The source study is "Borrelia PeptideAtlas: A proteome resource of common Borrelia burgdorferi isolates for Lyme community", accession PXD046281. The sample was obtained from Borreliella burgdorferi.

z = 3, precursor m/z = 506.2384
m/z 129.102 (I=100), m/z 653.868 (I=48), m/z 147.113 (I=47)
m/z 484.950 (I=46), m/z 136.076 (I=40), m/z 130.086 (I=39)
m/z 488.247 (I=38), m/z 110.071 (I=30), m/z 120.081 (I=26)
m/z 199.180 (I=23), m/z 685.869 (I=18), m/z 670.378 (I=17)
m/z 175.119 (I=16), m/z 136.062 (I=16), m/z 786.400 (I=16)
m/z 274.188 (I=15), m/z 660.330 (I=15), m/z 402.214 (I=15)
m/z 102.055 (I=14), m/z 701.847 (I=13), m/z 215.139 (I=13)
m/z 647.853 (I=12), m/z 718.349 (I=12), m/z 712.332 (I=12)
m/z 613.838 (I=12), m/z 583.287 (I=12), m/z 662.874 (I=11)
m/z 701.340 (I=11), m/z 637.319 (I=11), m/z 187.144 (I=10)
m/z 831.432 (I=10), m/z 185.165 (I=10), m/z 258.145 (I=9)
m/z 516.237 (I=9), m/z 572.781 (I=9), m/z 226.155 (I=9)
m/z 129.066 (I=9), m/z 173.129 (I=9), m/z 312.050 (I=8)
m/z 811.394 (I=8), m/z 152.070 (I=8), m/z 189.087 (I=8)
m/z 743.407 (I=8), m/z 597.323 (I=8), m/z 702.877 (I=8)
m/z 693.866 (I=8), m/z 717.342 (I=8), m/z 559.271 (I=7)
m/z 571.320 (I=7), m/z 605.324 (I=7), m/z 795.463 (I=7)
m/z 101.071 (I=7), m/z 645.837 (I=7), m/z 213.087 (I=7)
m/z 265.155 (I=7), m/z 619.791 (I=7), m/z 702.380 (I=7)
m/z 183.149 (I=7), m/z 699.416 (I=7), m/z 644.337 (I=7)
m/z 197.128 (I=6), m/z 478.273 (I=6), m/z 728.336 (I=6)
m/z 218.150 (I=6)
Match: LTSEQM[Oxidation]VEYW[Oxidation]AK
Est. probability: 99%
Not ruled out: n/a
Modified residues: oxidation on M6 and oxidation on W10
Molecular formula: C67H101N15O23S
Theoretical neutral mass: 1515.6915 Da
Mass error: +1.2 ppm
Explained intensity: 35%
Cleavages seen: 7 of 11
Neutral mass: 1515.693 Da
Order not fixed by the main ion series: L1-T2, S3-Q5, Y9-W10
Fragment matches: 101.071 is imm. Q; 102.055 is imm. E; 129.102 is y1-H2O; 130.086 is y1-NH3; 136.076 is imm. Y; 147.113 is y1; 187.144 is a2; 197.128 is b2-H2O; 215.139 is b2; 218.150 is y2; 402.214 is y3-H2O; 559.271 is b5; 583.287 is y4; 712.332 is y5; 811.394 is y6